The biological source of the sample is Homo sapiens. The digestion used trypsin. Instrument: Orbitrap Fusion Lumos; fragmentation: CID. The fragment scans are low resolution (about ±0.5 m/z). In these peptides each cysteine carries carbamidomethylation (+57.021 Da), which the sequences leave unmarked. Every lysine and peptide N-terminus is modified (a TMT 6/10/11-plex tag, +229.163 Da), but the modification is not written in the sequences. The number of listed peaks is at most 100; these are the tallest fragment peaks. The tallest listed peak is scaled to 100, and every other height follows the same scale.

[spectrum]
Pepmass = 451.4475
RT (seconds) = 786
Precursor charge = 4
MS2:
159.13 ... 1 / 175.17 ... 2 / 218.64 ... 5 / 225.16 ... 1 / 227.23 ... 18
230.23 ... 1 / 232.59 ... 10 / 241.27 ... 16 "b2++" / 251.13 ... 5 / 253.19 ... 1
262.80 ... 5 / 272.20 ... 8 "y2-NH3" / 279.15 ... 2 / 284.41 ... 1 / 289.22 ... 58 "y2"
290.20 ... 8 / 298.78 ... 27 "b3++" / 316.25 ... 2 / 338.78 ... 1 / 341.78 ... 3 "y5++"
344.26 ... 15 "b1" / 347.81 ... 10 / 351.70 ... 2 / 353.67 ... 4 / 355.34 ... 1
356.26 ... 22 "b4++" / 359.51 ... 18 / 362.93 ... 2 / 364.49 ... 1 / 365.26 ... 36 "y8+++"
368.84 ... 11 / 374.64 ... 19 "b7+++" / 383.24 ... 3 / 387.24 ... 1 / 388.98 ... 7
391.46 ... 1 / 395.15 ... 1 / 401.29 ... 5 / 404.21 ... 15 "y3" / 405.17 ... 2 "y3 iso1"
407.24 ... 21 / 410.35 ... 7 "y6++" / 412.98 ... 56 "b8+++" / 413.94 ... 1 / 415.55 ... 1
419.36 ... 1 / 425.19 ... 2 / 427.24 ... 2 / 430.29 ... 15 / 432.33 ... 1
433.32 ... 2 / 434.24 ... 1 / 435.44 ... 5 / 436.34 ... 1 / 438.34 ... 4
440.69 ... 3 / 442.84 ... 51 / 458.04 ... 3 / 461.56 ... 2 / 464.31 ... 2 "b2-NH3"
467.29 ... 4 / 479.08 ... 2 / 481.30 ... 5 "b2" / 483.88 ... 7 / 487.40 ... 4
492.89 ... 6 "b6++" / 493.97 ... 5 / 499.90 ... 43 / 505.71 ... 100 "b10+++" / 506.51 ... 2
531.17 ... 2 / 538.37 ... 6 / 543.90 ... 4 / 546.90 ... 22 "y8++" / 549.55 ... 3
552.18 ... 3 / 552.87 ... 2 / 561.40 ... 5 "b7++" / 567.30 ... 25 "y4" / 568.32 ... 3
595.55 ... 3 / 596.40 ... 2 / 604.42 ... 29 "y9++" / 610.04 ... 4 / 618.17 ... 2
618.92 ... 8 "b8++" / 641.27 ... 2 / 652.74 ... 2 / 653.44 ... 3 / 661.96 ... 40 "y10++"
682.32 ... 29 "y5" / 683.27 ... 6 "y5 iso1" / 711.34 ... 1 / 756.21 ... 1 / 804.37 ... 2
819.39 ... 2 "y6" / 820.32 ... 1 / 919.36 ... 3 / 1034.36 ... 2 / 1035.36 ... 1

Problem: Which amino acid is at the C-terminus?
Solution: R, that is, arginine.

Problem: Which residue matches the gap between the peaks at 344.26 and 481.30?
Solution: The gap is 137.04, which matches histidine (H), residue mass 137.06.

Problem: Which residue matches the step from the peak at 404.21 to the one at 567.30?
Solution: The observed gap, 163.09, agrees with the residue mass of tyrosine (Y), 163.06.

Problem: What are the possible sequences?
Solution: NHDDWSHDYDNR, near certain

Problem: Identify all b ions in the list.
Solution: b1, b2, b3, b4, b6, b7, b8 and b10.

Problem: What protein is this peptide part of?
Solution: RNA-binding protein 7 (RBM7, Q9Y580), residues 241 to 252.